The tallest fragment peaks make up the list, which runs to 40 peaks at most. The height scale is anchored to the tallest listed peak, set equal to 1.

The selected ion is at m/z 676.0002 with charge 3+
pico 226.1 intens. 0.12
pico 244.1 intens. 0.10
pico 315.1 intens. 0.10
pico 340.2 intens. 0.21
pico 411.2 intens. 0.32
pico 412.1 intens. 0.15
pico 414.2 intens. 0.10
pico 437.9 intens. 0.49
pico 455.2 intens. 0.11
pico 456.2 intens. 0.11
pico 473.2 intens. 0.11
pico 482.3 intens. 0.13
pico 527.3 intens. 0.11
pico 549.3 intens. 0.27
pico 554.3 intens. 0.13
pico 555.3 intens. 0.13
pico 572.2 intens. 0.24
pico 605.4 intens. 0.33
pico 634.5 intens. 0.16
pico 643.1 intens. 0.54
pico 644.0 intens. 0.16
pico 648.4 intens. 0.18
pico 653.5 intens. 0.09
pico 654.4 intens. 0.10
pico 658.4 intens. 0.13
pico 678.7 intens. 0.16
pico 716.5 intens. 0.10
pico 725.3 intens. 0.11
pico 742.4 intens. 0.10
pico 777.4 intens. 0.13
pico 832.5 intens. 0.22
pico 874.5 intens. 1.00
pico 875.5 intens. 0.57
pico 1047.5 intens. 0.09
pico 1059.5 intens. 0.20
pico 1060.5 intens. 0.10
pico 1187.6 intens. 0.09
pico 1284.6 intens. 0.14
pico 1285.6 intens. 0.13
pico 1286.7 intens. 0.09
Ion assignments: y4 549.3, y5 648.4, y6 777.4, y7 874.5, y7²⁺ 437.9, y9 1059.5, y11 1187.6, y12 1284.6, y12²⁺ 643.1, y13²⁺ 678.7, b5 473.2, b6 572.2, b8 742.4, b5-H2O 455.2, b6-H2O 554.3, b7-NH3 654.4, b8-NH3 725.3, y7 isotope 875.5, y9 isotope 1060.5, y12 isotope 1285.6
Peptide: SANEAVVAPGANAPEVSWEK (99%)
Elemental formula: C88H136N24O31
Theoretical neutral mass: 2024.9803 Da
Mass error: -0.8 ppm
Intensity explained: 62%
Bonds covered: 10 of 19
Neutral mass: 2024.979 Da

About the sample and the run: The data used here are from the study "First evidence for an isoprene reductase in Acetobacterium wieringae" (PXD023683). Digestion protease: trypsin. For these measurements the instrument was Orbitrap Fusion Lumos and fragmentation was done by HCD. Low-resolution MS/MS; allow 0.5 m/z on fragment masses.